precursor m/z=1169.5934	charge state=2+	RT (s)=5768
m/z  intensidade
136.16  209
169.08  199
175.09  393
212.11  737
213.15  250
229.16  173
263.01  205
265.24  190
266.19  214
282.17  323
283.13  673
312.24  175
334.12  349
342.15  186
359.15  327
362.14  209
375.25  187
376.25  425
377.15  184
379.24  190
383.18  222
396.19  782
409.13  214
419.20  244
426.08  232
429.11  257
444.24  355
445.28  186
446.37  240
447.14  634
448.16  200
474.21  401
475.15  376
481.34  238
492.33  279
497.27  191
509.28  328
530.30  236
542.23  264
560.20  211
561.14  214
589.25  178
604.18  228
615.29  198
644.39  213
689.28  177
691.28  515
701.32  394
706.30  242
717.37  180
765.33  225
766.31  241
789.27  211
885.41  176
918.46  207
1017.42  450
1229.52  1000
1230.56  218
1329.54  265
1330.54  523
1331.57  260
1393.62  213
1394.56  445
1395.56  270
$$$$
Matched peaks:
y1 +R	175.09
y3 +VT	375.25
y4 +V	474.21
y5 +D	589.25
y12	1393.62
b2 +ID	229.16
b3 +M(+15.99)	376.25
b4 +A	447.14
b5 +L	560.20
b7 +TQ	789.27
b4-H2O	429.11
b5-H2O	542.23
a4	419.20
b4 isotope	448.16
Top candidate: IDM(+15.99)ALTQGVPSFM(+15.99)QVVDVVTR
Certainty: 0.99
Mods: oxidation on M3 and oxidation on M13; Molecular formula: C101H168N26O33S2; Theoretical neutral mass: 2337.1709 Da; Precursor error: +0.6 ppm; Matched intensity: 21%; Bonds covered: 10 of 20; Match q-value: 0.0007; Measured neutral mass: 2337.172 Da; Residues whose order the peaks leave open: I1-D2, T6-Q7, G8-V9, P10-V16, V19-T20

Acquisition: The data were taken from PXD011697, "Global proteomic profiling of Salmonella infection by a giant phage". Sample from Salmonella phage SPN3US. Digestion: trypsin. The instrument used was Orbitrap Fusion Lumos. Fragments were measured at unit resolution, so match them within 0.5 m/z.